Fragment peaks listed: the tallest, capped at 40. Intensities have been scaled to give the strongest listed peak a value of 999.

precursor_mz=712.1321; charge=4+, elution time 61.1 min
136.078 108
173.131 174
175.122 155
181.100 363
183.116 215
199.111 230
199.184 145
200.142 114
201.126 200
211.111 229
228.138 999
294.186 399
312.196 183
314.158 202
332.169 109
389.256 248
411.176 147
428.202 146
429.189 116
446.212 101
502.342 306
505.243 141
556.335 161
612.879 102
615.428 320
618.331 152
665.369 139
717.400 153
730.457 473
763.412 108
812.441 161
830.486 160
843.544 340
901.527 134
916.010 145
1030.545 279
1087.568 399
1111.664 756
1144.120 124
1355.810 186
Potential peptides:
1) LNMSIINGGDGSGHHPSQSLLDLLTIR [90%]
Mods: none | Bond coverage: 13 of 26 | From protein: Aspartate carbamoyltransferase (pyrB, A0A1D2LD53) | Order not fixed by the main ion series: L1-N2, M3-S4, G8-D10, G11-H15, P16-L20, T25-I26
Fragment ions: b(2) at 228.138; y(6) at 730.457; y(21)^2+ at 1087.568; y(7) at 843.544; y(5) at 615.428; y(4) at 502.342; y(20)^2+ at 1030.545; y(3) at 389.256; b(2)-NH3 at 211.111; internal-SI-H2O at 183.116; internal-MSI-H2O at 314.158; internal-SI at 201.126; y(12) at 1355.810; internal-SI-CO at 173.131; y(1) at 175.122; b(4)-H2O at 428.202; y(17)^2+ at 916.010; y(22)^2+ at 1144.120; b(4)-NH3 at 429.189; a(2) at 200.142; internal-MSI at 332.169; b(4) at 446.212

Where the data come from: Sample conditions: material: bacterial cells; medium: meat simulation medium; time: exponential growth phase. Protease: trypsin. Peptides were fragmented with HCD and the spectra were recorded on Q Exactive HF-X.